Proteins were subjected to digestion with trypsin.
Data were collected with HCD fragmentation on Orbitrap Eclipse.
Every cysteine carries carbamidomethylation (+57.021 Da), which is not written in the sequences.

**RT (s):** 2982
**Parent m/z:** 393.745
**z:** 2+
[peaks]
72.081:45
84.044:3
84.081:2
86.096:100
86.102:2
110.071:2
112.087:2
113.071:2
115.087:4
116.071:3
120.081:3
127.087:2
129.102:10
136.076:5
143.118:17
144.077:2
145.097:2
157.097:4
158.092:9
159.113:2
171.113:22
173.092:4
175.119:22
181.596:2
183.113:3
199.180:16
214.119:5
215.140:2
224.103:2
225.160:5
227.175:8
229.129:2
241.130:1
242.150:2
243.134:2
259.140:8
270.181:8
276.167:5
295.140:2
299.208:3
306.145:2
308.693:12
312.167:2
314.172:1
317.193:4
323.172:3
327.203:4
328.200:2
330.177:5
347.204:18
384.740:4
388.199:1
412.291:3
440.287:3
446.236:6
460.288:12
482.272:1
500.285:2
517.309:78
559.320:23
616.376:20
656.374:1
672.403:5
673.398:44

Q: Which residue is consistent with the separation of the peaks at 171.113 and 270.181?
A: The difference is 99.068, which corresponds to valine (V), residue mass 99.068.

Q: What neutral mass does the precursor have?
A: Mass (neutral) 785.475 Da, computed as (m/z − 1.00728) × 2.

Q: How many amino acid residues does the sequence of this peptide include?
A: Number of residues: 8.

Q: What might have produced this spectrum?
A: LGVGLATR
Posterior probability: 0.99

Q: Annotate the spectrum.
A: 86.096 [imm. L/I], 517.309 [y(5)], 72.081 [imm. V], 673.398 [y(7)], 171.113 [b(2)], 175.119 [y(1)], 616.376 [y(6)], 347.204 [y(3)], 143.118 [a(2)], 460.288 [y(4)], 308.693 [y(6)++], 129.102 [internal GV-CO], 158.092 [y(1)-NH3], 270.181 [b(3)], 259.140 [y(2)-NH3], 214.119 [internal GVG], 330.177 [y(3)-NH3], 276.167 [y(2)], 384.740 [p-H2O++], 327.203 [b(4)], 173.092 [internal AT], 157.097 [internal GV], 299.208 [a(4)], 412.291 [a(5)], 440.287 [b(5)], 242.150 [internal GLA], 112.087 [imm. R-NH3], 328.200 [y(7)-H2O++], 500.285 [y(5)-NH3], 145.097 [internal AT-CO], 656.374 [y(7)-NH3]

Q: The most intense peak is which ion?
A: Ion: imm. L/I. m/z: 86.096. Corresponds to the immonium ion of leucine or isoleucine.

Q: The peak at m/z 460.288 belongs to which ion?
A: m/z 460.288 = y(4); the last 4 residues (LATR), charge 1+.

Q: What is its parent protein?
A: Myelin P2 protein (PMP2, P02689), residues 24 to 31.